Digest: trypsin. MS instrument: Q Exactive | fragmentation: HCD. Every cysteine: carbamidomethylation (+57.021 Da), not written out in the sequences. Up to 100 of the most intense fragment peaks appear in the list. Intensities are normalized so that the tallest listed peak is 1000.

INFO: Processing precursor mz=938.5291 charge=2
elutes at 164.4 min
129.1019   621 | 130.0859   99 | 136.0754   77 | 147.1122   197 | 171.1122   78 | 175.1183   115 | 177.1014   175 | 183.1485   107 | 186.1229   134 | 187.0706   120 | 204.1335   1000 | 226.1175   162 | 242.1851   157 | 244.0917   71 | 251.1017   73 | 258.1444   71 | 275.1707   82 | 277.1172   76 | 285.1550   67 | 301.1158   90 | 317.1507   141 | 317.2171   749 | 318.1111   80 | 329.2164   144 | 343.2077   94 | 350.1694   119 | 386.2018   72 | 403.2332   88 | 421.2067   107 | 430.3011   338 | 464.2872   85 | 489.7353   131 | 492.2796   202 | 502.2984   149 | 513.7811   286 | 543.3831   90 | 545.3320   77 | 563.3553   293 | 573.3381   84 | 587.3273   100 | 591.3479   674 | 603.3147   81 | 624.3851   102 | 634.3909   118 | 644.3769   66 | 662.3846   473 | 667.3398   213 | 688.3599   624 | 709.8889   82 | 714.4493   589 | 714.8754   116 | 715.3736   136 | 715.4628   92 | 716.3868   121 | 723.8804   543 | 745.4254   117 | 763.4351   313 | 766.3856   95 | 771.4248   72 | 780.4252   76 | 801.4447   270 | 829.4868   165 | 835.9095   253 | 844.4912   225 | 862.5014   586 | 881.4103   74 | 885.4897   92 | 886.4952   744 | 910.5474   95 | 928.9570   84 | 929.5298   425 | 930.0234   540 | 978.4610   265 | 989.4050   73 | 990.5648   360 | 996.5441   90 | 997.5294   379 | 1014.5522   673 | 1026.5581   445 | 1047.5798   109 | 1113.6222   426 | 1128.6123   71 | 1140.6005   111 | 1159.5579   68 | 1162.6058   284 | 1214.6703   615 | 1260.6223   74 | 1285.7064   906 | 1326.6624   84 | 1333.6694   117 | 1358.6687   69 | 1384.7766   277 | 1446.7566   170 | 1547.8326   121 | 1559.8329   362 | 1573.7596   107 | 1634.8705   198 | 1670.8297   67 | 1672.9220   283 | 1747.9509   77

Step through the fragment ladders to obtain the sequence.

The precursor is at m/z 938.5291, its charge is 2+, and its neutral mass is 1875.044 Da.

The y series is read from the C-terminus and starts from water plus a proton (19.018):
y1 147.1122: +128.0944 = K
y2 204.1335: +57.0213 = G
y3 317.2171: +113.0836 = L/I
y4 430.3011: +113.0840 = L/I
y5 543.3831: +113.0820 = L/I
y7 714.4493: +171.0662 = a mass that would fit G + N
y9 886.4952: +172.0459 = a mass that would fit D + G
y10 1014.5522: +128.0570 = Q
y11 1113.6222: +99.0700 = V
y12 1214.6703: +101.0481 = T
y13 1285.7064: +71.0361 = A
y14 1384.7766: +99.0702 = V
y15 1547.8326: +163.0560 = Y
y16 1634.8705: +87.0379 = S
y17 1747.9509: +113.0804 = L/I
Delta mass, final y ion to intact peptide (MH+): 128.10 = K

Reading the b ions from the N-terminus, with a proton (1.007) as the start:
b2 242.1851: +241.1778 = a mass that would fit K + L/I
b3 329.2164: +87.0313 = S
b4 492.2796: +163.0632 = Y
b5 591.3479: +99.0683 = V
b6 662.3846: +71.0367 = A
b7 763.4351: +101.0505 = T
b8 862.5014: +99.0663 = V
b9 990.5648: +128.0634 = Q
b10 1047.5798: +57.0150 = G
b11 1162.6058: +115.0260 = perhaps D
b13 1333.6694: +171.0636 = a mass that would fit G + N
b14 1446.7566: +113.0872 = L/I
b15 1559.8329: +113.0763 = L/I
b16 1672.9220: +113.0891 = L/I
What remains between the final b ion and the whole peptide (MH+, less water)? 185.12 = a mass that would fit G + K

Combined: KLSYVATVQG<115.0260><171.0636>LLLGK. These steps give only the mass of each gap. Read L as L or I.

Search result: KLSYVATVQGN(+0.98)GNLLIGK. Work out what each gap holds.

N(+0.98) accounts for the 115.0260 gap (calc. 115.027).
GN accounts for the 171.0636 gap (calc. 171.064).
Whole peptide: calculated 1875.047 Da, measured 1875.044.

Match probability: 0.99
Explained peaks:
- y1-H2O, 129.1019
- y1-NH3, 130.0859
- immonium Y, 136.0754
- y1, 147.1122
- int. VA, 171.1122
- y2-H2O, 186.1229
- y2, 204.1335
- b2, 242.1851
- int. SY, 251.1017
- int. VQG, 285.1550
- int. QGN(+0.98), 301.1158
- y3, 317.2171
- b3, 329.2164
- int. SYV, 350.1694
- int. TVQG, 386.2018
- int. SYVA, 421.2067
- y4, 430.3011
- a4, 464.2872
- b4, 492.2796
- y5, 543.3831
- a5, 563.3553
- b5-H2O, 573.3381
- b5, 591.3479
- a6, 634.3909
- b6-H2O, 644.3769
- b6, 662.3846
- b13++, 667.3398
- y7, 714.4493
- b14-H2O++, 714.8754
- b14-NH3++, 715.3736
- b14++, 723.8804
- b7-H2O, 745.4254
- b7, 763.4351
- b15++, 780.4252
- b8-H2O, 844.4912
- b8, 862.5014
- y9, 886.4952
- prec-H2O++, 929.5298
- prec-H2O++ iso1, 930.0234
- b9, 990.5648
- y10-NH3, 997.5294
- y10, 1014.5522
- b10, 1047.5798
- y11, 1113.6222
- b11, 1162.6058
- y12, 1214.6703
- y13, 1285.7064
- b13, 1333.6694
- y14, 1384.7766
- b14, 1446.7566
- y15, 1547.8326
- b15, 1559.8329
- y16, 1634.8705
- b16, 1672.9220
- y17, 1747.9509